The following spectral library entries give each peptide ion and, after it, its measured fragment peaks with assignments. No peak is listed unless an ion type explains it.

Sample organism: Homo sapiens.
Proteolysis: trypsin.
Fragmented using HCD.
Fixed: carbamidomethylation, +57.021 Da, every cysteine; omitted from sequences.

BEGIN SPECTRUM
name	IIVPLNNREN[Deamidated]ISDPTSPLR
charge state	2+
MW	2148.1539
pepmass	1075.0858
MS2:
175.119 <4> = y1
199.180 <1> = a2
227.175 <4> = b2
368.229 <3> = y3-NH3
385.256 <2> = y3
652.377 <2> = y6-H2O
653.361 <2> = y6-NH3
670.388 <100> = y6
785.410 <1> = y7
903.953 <5> = y16-NH3++
912.465 <3> = y16++
953.484 <1> = y17-NH3++
961.998 <1> = y17++
985.532 <11> = y9
1049.610 <1> = b9
1066.080 <4> = prec-H2O++
1066.571 <11> = prec-NH3++
1100.557 <2> = y10
1164.638 <13> = b10
1277.728 <1> = b11
1461.761 <2> = b13-H2O
1479.779 <85> = b13
1764.911 <2> = b16
1806.894 <4> = y16-NH3
END SPECTRUM
Confidence: 99%

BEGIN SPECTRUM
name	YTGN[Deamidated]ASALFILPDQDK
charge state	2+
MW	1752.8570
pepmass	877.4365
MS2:
233.165 <4> = internal-LF-CO
237.123 <15> = a2
261.160 <6> = internal-LF
265.118 <8> = b2
274.103 <7> = internal-TGN[Deamidated]
304.129 <5> = b3-H2O
341.146 <4> = internal-PDQ
345.141 <5> = internal-TGN[Deamidated]A
373.171 <4> = y3-NH3
390.198 <9> = y3
437.167 <6> = b4
456.173 <12> = internal-PDQD
505.226 <5> = y4
508.204 <4> = b5
577.225 <5> = b6-H2O
584.268 <6> = y5-H2O
602.278 <100> = y5
648.262 <5> = b7-H2O
666.274 <4> = b7
697.352 <4> = y6-H2O
715.362 <43> = y6
761.346 <5> = b8-H2O
779.358 <4> = b8
828.446 <22> = y7
926.426 <4> = b9
975.513 <40> = y8
1088.597 <24> = y9
1159.634 <17> = y10
1246.665 <21> = y11
1317.703 <7> = y12
1489.750 <13> = y14
END SPECTRUM
Confidence: 99%

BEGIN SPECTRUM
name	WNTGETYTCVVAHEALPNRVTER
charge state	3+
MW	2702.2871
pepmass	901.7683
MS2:
159.092 <43> = imm(W)
175.119 <12> = y1
216.098 <5> = internal-NT
284.103 <29> = b2-NH3
288.119 <4> = internal-TGE
301.130 <19> = b2
385.151 <5> = b3-NH3
402.178 <6> = b3
436.241 <5> = y7++
528.302 <5> = y9++
571.215 <5> = b5-NH3
592.823 <4> = y10++
661.353 <10> = y11++
696.872 <16> = y12++
746.405 <19> = y13++
768.046 <5> = y20+++
795.939 <15> = y14++
801.729 <7> = y21+++
875.955 <37> = y15++
895.766 <4> = prec-H2O+++
896.096 <21> = prec-NH3+++
917.967 <5> = y16-NH3++
926.478 <70> = y16++
1008.010 <62> = y17++
1049.530 <5> = y18-H2O++
1050.025 <9> = y18-NH3++
1055.597 <4> = y9
1058.534 <81> = y18++
1114.050 <5> = y19-H2O++
1123.055 <25> = y19++
1142.559 <5> = y20-H2O++
1143.058 <9> = y20-NH3++
1151.565 <69> = y20++
1193.083 <9> = y21-H2O++
1193.583 <16> = y21-NH3++
1202.089 <100> = y21++
1250.105 <7> = y22-H2O++
1250.601 <12> = y22-NH3++
1259.110 <32> = y22++
END SPECTRUM
Confidence: 99%